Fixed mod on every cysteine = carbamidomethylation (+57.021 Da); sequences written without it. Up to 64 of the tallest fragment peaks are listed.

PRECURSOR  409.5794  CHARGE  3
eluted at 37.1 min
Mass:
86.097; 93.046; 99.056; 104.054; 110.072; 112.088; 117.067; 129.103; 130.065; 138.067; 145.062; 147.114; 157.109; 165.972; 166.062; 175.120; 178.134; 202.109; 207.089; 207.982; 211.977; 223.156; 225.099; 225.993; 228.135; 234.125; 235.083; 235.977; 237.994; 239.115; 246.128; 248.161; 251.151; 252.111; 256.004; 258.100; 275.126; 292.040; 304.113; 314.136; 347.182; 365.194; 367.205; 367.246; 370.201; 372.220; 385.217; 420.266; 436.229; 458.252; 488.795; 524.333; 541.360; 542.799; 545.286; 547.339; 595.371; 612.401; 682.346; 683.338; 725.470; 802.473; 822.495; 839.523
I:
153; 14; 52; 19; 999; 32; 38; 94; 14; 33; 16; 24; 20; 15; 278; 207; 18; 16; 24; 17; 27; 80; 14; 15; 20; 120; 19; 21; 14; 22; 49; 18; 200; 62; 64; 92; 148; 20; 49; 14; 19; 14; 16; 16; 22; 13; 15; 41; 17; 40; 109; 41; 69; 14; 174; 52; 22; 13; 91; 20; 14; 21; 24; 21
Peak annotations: y(1) +R 175.120 | y(4) +PIR 541.360 | y(5) +A 612.401 | y(7) +NL 839.523 | y(7)(2+) 420.266 | y(8)(2+) +H 488.795 | b(2) +IH 251.151 | y(1)-18 157.109 | y(4)-17 524.333 | y(5)-17 595.371 | y(7)-17 822.495 | b(3)-18 370.201 | a(2) 223.156 | NL internal 228.135 | HN internal 252.111 | HH internal 275.126 | HNL internal 365.194 | PIR internal 367.246 | HNLA internal 436.229 | imm. L/I 86.097 | imm. H 110.072 | imm. R-17 112.088
First choice: IHHNLAPIRR
Match confidence: secure
Not ruled out: none
Modifications: none | Calculated mass: 1225.7156 Da | Precursor mass error: +0.6 ppm | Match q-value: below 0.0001 | Protein match: Uncharacterized protein (LtaPh_0801200, A0A640KAH6) | Residues: 116-125 | Measured neutral mass: 1225.716 Da | Order not shown by the fragments: I1-H2, N4-L5, P7-R9

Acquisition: Organisms in this study: Leishmania tarentolae and Trypanosoma cruzi cruzi. Protein digestion was performed with trypsin. Spectrometer: Q Exactive.